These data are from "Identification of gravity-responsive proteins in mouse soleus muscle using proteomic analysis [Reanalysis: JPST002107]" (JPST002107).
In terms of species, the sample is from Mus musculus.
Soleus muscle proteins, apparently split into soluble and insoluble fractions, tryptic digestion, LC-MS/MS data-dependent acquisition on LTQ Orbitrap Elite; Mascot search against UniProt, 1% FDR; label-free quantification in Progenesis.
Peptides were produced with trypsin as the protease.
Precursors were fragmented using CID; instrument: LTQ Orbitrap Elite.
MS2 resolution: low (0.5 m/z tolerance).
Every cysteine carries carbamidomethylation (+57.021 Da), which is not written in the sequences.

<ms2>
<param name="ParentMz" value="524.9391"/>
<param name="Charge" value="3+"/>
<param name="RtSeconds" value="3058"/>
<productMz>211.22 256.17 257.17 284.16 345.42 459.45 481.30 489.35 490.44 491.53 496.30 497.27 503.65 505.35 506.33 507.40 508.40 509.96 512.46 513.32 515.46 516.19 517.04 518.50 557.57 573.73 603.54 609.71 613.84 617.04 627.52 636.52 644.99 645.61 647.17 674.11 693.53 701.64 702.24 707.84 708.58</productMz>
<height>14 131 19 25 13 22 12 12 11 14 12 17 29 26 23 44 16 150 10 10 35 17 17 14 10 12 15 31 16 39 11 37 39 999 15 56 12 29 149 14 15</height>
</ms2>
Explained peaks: none
Hits: none found
Measured neutral mass: 1571.795 Da